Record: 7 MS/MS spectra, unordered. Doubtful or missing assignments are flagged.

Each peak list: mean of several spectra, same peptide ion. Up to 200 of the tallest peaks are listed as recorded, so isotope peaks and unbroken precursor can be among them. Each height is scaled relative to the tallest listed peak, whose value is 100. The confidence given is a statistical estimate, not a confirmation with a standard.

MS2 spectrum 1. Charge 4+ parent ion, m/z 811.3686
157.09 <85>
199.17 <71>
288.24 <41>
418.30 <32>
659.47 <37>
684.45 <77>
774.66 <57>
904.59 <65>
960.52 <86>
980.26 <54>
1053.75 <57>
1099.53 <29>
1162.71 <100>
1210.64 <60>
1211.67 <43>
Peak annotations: 684.45 is y6; 960.52 is y8 +EF; 1210.64 is y10 +LH; 1211.67 is y10 M+1
Call: WYISSGLNPTFDTFDC(cam)QLHEFHVEGDK - tentative

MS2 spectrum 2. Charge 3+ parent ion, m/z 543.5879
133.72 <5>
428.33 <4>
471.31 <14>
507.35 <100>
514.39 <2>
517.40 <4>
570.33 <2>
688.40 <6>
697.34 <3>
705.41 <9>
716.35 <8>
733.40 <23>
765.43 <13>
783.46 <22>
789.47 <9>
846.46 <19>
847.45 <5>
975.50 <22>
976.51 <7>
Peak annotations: 507.35 is y5; 783.46 is y7 +EF; 471.31 is b3 +WFH; 733.40 is b5 +DF; 846.46 is b6 +L; 975.50 is b7 +E; 765.43 is y7-H2O; 716.35 is b5-NH3; 705.41 is a5; 847.45 is b6 M+1; 976.51 is b7 M+1
Call: WFHDFLEFSSTGR - fairly confident
Molecular formula: C77H101N19O21; Matched intensity: 88%

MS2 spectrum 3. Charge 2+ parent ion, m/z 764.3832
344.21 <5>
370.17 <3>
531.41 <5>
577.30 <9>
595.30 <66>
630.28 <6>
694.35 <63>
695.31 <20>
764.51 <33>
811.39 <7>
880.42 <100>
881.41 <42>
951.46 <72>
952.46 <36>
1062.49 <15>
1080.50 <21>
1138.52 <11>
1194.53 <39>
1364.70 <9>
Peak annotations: 595.30 is y5; 694.35 is y6 +V; 880.42 is y7 +W; 951.46 is y8 +A; 1194.53 is y10 +DQ; 1364.70 is y12 +GL; 1080.50 is b9; 344.21 is y3-NH3; 531.41 is y9-H2O²⁺; 630.28 is b6-H2O; 577.30 is b5 or y5-H2O; 1062.49 is b9-H2O or y9-NH3; 695.31 is y6 M+1; 881.41 is y7 M+1; 952.46 is y8 M+1
Call: YGLDQAWVFSVSR - confident
Molecular formula: C71H102N18O20; Matched intensity: 90%

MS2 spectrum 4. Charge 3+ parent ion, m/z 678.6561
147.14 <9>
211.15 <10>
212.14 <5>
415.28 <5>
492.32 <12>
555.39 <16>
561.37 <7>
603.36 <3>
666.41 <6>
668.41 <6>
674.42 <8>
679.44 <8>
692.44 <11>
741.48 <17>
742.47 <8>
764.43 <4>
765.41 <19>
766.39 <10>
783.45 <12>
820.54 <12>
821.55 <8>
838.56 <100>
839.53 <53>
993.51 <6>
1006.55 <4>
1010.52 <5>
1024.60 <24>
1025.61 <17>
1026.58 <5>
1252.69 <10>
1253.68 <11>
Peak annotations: 147.14 is y1 +K; 555.39 is y5; 741.48 is y7 +GE; 838.56 is y8 +P; 1024.60 is y9 +W; 1252.69 is y11 +PM; 603.36 is y15³⁺; 668.41 is b5; 1010.52 is b8 +NPM; 666.41 is y6-H2O; 820.54 is y8-H2O; 1006.55 is y9-H2O; 211.15 is b2-NH3; 764.43 is b6-H2O; 765.41 is b6-NH3; 993.51 is b8-NH3; 742.47 is y7 M+1; 766.39 is b6-NH3 M+1; 821.55 is y8-H2O M+1; 839.53 is y8 M+1; 1025.61 is y9 M+1
Call: VQYYNNPMWPGEAHSLK - fairly confident
Molecular formula: C93H132N24O26S; Matched intensity: 80%

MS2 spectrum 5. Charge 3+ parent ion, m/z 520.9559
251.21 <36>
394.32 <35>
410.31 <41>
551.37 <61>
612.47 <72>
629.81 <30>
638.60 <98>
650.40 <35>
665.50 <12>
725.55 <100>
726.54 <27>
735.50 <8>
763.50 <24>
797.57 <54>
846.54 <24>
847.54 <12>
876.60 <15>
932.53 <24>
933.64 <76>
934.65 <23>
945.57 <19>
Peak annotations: 612.47 is y6; 725.55 is y7 +L; 933.64 is y9 +HA; 638.60 is y12²⁺ +NDL; 394.32 is y4-H2O; 932.53 is b8-NH3; 629.81 is y12-H2O²⁺ or y12-NH3²⁺; 726.54 is y7 M+1; 934.65 is y9 M+1
Call: WVNDLHALISPPAK - fairly confident
Molecular formula: C73H113N19O19; Matched intensity: 59%

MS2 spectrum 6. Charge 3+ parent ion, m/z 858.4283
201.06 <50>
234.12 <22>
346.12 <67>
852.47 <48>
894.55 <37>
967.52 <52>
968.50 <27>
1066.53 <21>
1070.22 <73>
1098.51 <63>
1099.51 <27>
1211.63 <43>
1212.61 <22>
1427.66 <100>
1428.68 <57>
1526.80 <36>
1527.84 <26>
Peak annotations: 852.47 is y8; 967.52 is y9 +N(deam); 1098.51 is y10 +M; 1211.63 is y11 +L; 1427.66 is y13 +TD; 1526.80 is y14 +V; 894.55 is y16²⁺ +NF; 1070.22 is y19²⁺ +STY; 234.12 is b2-NH3; 346.12 is b3-H2O; 968.50 is y9 M+1; 1099.51 is y10 M+1; 1212.61 is y11 M+1; 1428.68 is y13 M+1; 1527.84 is y14 M+1
Call: YSIASTYNFVTDLMN(deam)SHLVAGLR - fairly confident
Molecular formula: C115H177N29O36S; Matched intensity: 91%

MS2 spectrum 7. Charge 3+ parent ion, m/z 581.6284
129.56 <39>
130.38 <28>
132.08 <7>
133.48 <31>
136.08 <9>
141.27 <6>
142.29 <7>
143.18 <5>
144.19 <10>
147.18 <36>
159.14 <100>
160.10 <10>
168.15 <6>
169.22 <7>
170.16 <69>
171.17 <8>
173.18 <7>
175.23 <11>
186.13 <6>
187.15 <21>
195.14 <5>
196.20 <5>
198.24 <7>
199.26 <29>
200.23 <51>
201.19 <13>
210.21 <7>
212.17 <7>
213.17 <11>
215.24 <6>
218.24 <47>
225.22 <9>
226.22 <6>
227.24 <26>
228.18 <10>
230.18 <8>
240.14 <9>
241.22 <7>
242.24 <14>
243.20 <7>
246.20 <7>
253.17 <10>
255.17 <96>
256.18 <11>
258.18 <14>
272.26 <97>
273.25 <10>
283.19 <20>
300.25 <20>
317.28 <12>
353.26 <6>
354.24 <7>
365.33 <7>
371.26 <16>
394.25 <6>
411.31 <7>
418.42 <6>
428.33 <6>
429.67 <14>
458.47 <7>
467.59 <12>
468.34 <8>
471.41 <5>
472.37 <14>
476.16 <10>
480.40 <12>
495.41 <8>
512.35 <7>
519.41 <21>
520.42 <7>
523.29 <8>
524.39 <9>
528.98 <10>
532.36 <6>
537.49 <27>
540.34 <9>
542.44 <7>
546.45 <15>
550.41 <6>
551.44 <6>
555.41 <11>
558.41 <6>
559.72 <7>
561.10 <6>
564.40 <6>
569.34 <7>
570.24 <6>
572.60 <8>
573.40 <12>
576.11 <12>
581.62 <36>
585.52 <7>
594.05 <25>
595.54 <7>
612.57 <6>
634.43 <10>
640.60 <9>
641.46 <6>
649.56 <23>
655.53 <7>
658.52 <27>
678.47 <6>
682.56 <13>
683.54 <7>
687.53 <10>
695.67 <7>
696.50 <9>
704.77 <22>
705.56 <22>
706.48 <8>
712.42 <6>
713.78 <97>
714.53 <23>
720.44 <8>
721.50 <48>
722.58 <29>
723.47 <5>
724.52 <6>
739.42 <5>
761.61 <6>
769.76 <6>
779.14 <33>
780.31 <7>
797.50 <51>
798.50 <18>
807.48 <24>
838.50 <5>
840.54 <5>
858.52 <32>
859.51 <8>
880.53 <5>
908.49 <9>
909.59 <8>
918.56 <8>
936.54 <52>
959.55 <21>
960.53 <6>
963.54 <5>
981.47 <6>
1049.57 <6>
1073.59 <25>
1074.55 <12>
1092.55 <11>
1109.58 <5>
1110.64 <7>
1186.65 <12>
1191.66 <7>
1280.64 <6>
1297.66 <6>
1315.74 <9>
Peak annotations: 147.18 is y1 +K; 218.24 is y2 +A; 317.28 is y3 +V; 418.42 is y4 +T; 519.41 is y5 +T; 634.43 is y6 +D; 721.50 is y7 +S; 858.52 is y8 +H; 429.67 is y8²⁺; 959.55 is y9 +T; 480.40 is y9²⁺; 1073.59 is y10 +N; 537.49 is y10²⁺; 1186.65 is y11 +L; 594.05 is y11²⁺; 1315.74 is y12 +E; 658.52 is y12²⁺; 779.14 is y14²⁺ +LQ; 300.25 is b2 +WL; 428.33 is b3 +Q; 1109.58 is b9; 555.41 is b9²⁺; 713.78 is b12²⁺ +DTT; 200.23 is y2-H2O; 840.54 is y8-H2O; 649.56 is y12-H2O²⁺; 411.31 is b3-NH3; 540.34 is b4-NH3; 546.45 is b9-H2O²⁺; 272.26 is a2; 159.14 is imm W; 520.42 is y5 M+1; 859.51 is y8 M+1; 960.53 is y9 M+1; 1074.55 is y10 M+1
Call: WLQELNTHSDTTVAK - confident
Molecular formula: C76H119N21O26; Matched intensity: 39%

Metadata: Biological source: Zea mays. Fragmentation type: HCD. Low-resolution MS/MS; allow 0.5 m/z on fragment masses.